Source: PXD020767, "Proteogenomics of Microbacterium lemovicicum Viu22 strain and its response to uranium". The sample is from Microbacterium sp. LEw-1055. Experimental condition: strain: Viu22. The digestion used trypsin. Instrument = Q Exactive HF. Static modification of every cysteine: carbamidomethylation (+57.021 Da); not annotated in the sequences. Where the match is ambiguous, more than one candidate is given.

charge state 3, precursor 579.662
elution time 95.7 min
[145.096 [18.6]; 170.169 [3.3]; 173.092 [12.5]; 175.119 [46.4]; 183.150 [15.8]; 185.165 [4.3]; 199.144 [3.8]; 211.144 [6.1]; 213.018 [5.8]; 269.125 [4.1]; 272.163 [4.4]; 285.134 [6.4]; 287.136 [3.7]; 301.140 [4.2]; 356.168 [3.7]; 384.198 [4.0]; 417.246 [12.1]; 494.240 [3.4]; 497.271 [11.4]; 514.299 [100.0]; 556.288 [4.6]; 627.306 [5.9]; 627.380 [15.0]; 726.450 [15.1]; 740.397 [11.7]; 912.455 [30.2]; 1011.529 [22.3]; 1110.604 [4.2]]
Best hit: TAVFHALGDVVIPLER (99%)
PTMs: none
Formula: C80H129N21O22
Theoretical neutral mass: 1735.9621 Da
Backbone bonds with an ion: 10 of 15
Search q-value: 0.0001
Precursor neutral mass: 1735.964 Da
Stretches of unproven order: T1-A2, F4-H5, A6-L7, G8-D9, L14-E15
Explained peaks:
[145.096 [18.6] = a2; 170.169 [3.3] = ?; 173.092 [12.5] = b2; 175.119 [46.4] = y1; 183.150 [15.8] = internal IP-CO; 185.165 [4.3] = ?; 199.144 [3.8] = internal VV; 211.144 [6.1] = internal IP; 213.018 [5.8] = ?; 269.125 [4.1] = ?; 272.163 [4.4] = b3; 285.134 [6.4] = internal FH; 287.136 [3.7] = y2-NH3; 301.140 [4.2] = ?; 356.168 [3.7] = ?; 384.198 [4.0] = ?; 417.246 [12.1] = y3; 494.240 [3.4] = ?; 497.271 [11.4] = y4-NH3; 514.299 [100.0] = y4; 556.288 [4.6] = b5; 627.306 [5.9] = ?; 627.380 [15.0] = y5; 726.450 [15.1] = y6; 740.397 [11.7] = b7; 912.455 [30.2] = b9; 1011.529 [22.3] = b10; 1110.604 [4.2] = b11]